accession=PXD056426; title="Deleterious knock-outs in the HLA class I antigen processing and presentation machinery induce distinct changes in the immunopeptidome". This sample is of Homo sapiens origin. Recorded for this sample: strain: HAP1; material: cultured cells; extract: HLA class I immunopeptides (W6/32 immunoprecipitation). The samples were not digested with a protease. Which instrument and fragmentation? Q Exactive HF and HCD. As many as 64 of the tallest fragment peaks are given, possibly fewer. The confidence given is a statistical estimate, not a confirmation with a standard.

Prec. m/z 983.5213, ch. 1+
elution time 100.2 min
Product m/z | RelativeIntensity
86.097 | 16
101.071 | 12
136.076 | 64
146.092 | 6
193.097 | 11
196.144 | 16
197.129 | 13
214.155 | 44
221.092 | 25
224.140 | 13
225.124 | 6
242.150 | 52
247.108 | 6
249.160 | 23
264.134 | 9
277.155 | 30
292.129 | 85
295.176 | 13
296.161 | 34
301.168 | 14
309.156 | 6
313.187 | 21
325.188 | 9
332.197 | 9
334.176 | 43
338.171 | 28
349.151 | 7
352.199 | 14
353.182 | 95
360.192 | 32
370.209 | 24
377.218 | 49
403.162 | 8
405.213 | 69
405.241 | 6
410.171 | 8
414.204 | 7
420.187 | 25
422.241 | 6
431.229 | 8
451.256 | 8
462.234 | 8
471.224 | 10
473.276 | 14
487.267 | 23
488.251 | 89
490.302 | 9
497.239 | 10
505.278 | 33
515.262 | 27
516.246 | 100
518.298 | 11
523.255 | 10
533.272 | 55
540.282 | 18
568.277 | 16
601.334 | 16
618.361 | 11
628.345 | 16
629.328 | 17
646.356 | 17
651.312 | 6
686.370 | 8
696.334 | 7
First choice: QIAGYLYGV
Estimated confidence: 99%
Other contenders: none close
Mods: none
Molecular formula: C47H70N10O13
Theoretical neutral mass: 982.5124 Da
Error: +1.7 ppm
Bond coverage: 5 of 8
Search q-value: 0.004
Source protein: Pre-mRNA-processing-splicing factor 8 (PRPF8, Q6P2Q9)
Precursor neutral mass: 982.514 Da
Annotated peaks: imm L/I at 86.097, a(1) at 101.071, imm Y at 136.076, int. GY-CO at 193.097, a(2) at 214.155, int. GY at 221.092, b(2) at 242.150, int. YL-CO at 249.160, int. YL at 277.155, int. AGY at 292.129, b(3) at 313.187, int. GYL at 334.176, y(3) at 338.171, b(4)-H2O at 352.199, b(4)-NH3 at 353.182, b(4) at 370.209, int. IAGY at 405.213, y(4) at 451.256, int. GYLY at 497.239, a(5) at 505.278, b(5)-H2O at 515.262, b(5)-NH3 at 516.246, b(5) at 533.272, a(6) at 618.361, b(6)-H2O at 628.345, b(6)-NH3 at 629.328, b(6) at 646.356